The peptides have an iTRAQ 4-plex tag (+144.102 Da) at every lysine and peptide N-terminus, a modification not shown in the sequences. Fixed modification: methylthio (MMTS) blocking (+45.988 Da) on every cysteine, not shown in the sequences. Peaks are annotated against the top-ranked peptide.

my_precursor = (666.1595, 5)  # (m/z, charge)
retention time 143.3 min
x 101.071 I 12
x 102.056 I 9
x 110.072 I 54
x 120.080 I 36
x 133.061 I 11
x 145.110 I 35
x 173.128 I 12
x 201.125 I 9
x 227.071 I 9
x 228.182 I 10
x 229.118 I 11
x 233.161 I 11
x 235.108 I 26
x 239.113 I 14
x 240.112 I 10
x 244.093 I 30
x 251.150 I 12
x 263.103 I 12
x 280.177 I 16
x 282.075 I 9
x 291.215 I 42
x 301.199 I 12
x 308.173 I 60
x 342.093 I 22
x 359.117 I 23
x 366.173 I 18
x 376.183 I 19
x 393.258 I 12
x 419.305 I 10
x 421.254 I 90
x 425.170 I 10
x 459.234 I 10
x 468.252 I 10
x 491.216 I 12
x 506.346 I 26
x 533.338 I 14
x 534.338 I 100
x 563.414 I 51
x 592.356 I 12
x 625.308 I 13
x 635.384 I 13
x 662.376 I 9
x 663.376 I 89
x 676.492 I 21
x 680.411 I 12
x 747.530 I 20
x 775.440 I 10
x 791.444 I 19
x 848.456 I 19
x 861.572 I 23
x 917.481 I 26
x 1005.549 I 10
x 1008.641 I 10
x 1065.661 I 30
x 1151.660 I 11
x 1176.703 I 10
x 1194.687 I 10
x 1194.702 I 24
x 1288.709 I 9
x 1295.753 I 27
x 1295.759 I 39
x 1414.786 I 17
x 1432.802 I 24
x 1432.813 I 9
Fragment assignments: {"y1": 291.215, "y2": 563.414, "y3": 676.492, "y4": 747.530, "y5": 861.572, "y6": 1008.641, "y7": 1065.661, "y7^2": 533.338, "y8": 1194.702, "y9": 1295.753, "y10": 1432.813, "b1": 308.173, "b2": 421.254, "b3": 534.338, "b4": 663.376, "b5": 791.444, "b6": 848.456, "y8-H2O": 1176.703, "y10-H2O": 1414.786, "b7-H2O": 917.481, "a1": 280.177, "a2": 393.258, "a3": 506.346, "a4": 635.384, "internal SL-CO": 173.128, "internal SL": 201.125, "internal LD": 229.118, "internal DF-CO": 235.108, "internal HT": 239.113, "internal DQ": 244.093, "internal IH": 251.150, "internal DF": 263.103, "internal DQD": 359.117, "internal DIH": 366.173, "internal DFI": 376.183, "Imm-Q": 101.071, "Imm-E": 102.056, "Imm-H": 110.072, "Imm-F": 120.080, "whole tag": 145.110}
Proposed sequence: YLLEQGSLDQDFIDIHTEGFNALKK (prob. 0.99)
Chemical formula: C143[13C]9H236N35[15N]3O45 | Theoretical neutral mass: 3325.7560 Da | Matched intensity: 78% | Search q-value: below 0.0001 | Protein match: CbbBc protein (DN052_07920, A0A2W1K411) | Protein positions: 294-318 | Species: Acidithiobacillus ferrooxidans | Neutral mass: 3325.761 Da

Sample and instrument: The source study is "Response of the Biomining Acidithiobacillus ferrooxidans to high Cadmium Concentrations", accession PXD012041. The sample under study is from Acidithiobacillus ferrooxidans ATCC 53993. Conditions of this sample: strain: ATCC 53993; material: cells; itraq mix: control (114), adapted to 100 mM CdSO4 (115), 60 min shock in 75 mM CdSO4 (116). Digestion of the proteins employed trypsin. Note that the instrument was TripleTOF 5600.